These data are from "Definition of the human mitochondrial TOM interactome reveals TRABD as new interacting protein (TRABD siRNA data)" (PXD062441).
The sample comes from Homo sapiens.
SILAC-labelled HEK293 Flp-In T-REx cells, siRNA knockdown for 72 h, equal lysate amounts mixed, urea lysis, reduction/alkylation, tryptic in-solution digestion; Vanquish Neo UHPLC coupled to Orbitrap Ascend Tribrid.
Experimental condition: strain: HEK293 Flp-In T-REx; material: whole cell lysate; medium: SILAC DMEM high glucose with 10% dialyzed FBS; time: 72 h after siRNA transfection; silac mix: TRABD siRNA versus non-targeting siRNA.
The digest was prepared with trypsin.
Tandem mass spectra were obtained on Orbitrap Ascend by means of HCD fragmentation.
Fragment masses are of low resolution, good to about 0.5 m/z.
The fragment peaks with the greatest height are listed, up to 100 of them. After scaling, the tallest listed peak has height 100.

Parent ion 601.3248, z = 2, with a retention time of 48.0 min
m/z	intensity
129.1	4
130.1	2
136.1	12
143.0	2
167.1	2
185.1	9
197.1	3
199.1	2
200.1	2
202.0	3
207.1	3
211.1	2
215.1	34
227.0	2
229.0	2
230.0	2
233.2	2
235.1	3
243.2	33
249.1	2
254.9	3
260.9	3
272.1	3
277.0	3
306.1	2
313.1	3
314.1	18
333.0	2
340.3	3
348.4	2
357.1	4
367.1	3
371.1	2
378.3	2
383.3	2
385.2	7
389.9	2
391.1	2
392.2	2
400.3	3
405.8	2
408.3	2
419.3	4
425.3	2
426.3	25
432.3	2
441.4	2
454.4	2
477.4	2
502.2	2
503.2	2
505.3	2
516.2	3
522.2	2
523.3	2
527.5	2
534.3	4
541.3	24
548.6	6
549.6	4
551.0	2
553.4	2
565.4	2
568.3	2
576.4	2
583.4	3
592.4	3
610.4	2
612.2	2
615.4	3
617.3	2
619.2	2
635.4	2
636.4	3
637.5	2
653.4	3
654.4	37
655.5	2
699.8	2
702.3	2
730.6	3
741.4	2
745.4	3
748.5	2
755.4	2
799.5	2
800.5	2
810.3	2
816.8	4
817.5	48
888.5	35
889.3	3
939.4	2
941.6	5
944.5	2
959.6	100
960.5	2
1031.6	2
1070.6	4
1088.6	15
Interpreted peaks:
185.1  y1+
426.3  y3+
541.3  y4+
654.4  y5+
817.5  y6+
888.5  y7+
959.6  y8+
1088.6  y9+
243.2  b2+
314.1  b3+
385.2  b4+
167.1  y1-H2O+
408.3  y3-H2O+
523.3  y4-H2O+
636.4  y5-H2O+
1070.6  y9-H2O+
215.1  a2+
357.1  a4+
136.1  immonium Y
655.5  y5+ iso1
960.5  y8+ iso1
Peptide call: LEAAYLDLQR[Label:13C(6)15N(4)]
Conf.: 99%
Also possible: none in contention
PTMs: a heavy SILAC label on R10; Theoretical neutral mass: 1200.6378 Da; Error: -2.3 ppm; Bond coverage: 8 of 9; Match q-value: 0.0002; Protein's organism: Homo sapiens; Observed mass: 1200.635 Da